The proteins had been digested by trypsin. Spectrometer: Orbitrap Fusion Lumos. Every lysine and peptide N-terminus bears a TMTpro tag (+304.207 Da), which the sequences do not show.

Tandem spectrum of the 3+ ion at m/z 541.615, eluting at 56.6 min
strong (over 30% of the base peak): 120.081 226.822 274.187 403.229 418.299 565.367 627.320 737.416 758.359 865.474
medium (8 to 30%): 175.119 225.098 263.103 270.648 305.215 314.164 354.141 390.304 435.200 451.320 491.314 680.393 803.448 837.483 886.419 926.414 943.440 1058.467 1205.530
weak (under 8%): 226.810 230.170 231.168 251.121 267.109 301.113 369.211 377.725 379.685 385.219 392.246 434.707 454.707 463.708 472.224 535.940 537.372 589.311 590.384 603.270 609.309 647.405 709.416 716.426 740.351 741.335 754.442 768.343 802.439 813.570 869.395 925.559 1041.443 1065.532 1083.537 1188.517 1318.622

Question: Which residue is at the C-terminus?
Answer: Arginine, i.e. R.

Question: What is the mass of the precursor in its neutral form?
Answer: The m/z less the proton mass (1.00728), all multiplied by 3, is 1621.823 Da.

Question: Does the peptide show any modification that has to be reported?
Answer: Yes. Present: deamidation on N3.

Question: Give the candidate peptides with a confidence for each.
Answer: LFN(+0.98)GQMSHEVR 99%

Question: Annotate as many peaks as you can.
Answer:
175.119,y1
274.187,y2
403.229,y3
270.648,y4^2
627.320,y5
314.164,y5^2
758.359,y6
379.685,y6^2
886.419,y7
943.440,y8
472.224,y8^2
1058.467,y9
1205.530,y10
603.270,y10^2
418.299,b1
565.367,b2
680.393,b3
737.416,b4
865.474,b5
1083.537,b7
385.219,y3-18
609.309,y5-18
740.351,y6-18
741.335,y6-17
869.395,y7-17
434.707,y7-18^2
435.200,y7-17^2
926.414,y8-17
463.708,y8-17^2
1041.443,y9-17
1188.517,y10-17
1065.532,b7-18
390.304,a1
537.372,a2
709.416,a4
837.483,a5
535.940,prec-17^3
225.098,internal-SH
263.103,internal-FN(+0.98)
267.109,internal-HE
301.113,internal-N(+0.98)GQ
354.141,internal-SHE
120.081,imm F
305.215,whole tag

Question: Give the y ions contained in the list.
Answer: y1, y2, y3, y4, y5, y6, y7, y8, y9 and y10.

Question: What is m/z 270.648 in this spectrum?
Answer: m/z 270.648 is y4^2: the last 4 residues (HEVR), charge 2+.